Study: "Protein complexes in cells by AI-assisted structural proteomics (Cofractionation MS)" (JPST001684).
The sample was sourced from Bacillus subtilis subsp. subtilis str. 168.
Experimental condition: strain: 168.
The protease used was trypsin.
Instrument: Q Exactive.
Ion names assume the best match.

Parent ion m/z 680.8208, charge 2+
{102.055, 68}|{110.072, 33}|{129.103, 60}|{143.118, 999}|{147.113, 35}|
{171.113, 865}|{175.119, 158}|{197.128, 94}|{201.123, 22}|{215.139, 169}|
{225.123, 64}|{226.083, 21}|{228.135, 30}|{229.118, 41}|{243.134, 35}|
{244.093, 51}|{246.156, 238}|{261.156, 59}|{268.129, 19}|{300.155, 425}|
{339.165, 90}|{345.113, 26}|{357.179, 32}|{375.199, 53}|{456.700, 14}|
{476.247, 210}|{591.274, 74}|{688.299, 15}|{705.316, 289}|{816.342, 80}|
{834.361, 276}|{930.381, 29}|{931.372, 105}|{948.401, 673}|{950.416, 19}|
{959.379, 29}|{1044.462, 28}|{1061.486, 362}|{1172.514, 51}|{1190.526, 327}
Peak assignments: imm E = 102.055, a2 = 143.118, b2 = 171.113, y1 = 175.119, VE-CO internal = 201.123, EL-CO internal = 215.139, EL-H2O internal = 225.123, NE-H2O internal = 226.083, LN internal = 228.135, VE internal = 229.118, EL internal = 243.134, NE internal = 244.093, y2 = 246.156, b3 = 300.155, ELN-H2O internal = 339.165, ELN internal = 357.179, y3 = 375.199, y4 = 476.247, y5 = 591.274, y6 = 705.316, y7-H2O = 816.342, y7 = 834.361, y8-NH3 = 931.372, y8 = 948.401, y9-NH3 = 1044.462, y9 = 1061.486, y10-H2O = 1172.514, y10 = 1190.526
Rank 1: AVELNENDTEAR (0.99)
Modified residues: none | Precursor error: +0.3 ppm | Matched intensity: 93% | Backbone bonds with an ion: 10 of 11 | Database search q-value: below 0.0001 | Measured neutral mass: 1359.627 Da